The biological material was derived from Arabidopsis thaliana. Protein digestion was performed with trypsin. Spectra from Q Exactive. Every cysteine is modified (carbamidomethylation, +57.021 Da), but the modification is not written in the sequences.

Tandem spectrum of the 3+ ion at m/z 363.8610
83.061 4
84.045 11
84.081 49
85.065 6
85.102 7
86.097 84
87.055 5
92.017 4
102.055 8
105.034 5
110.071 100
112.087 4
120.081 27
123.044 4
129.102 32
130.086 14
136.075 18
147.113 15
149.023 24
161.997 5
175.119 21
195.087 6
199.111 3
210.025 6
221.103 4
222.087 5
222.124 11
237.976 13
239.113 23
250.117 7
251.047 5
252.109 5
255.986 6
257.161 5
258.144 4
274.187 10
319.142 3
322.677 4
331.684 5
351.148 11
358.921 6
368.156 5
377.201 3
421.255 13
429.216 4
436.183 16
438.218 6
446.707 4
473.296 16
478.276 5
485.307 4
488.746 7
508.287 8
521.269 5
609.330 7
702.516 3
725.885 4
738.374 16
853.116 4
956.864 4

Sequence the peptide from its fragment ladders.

Given a precursor m/z of 363.8610 and a charge of 3+, the neutral mass equals 1088.561 Da.

Reading the y ions from the C-terminus, with water plus a proton (19.018) as the start:
y1 175.119: +156.101 = R
y2 274.187: +99.068 = V
y3 421.255: +147.068 = F
y4 508.287: +87.032 = S
y5 609.330: +101.043 = T
y6 738.374: +129.044 = E
Mass difference, last y ion to MH+: 351.19 = residues not identified by this step

What the steps support is [gap 351.19]ETSFVR; they leave the rest open.

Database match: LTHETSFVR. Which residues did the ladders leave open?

351.19 Da is LTH, whose residues add up to 351.191.
Calculated mass 1088.561 Da; observed 1088.561 Da.

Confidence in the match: near certain
Peak identities: y1 +R = 175.119, y2 +V = 274.187, y3 +F = 421.255, y4 +S = 508.287, y5 +T = 609.330, y6 +E = 738.374, y7++ +H = 438.218, y8++ +T = 488.746, y2-NH3 = 257.161, y7-H2O++ = 429.216, int TH-H2O = 221.103, int TH = 239.113, int THE = 368.156, immonium E-H2O = 84.045, immonium L/I = 86.097, immonium E = 102.055, immonium H = 110.071, immonium R-NH3 = 112.087, immonium F = 120.081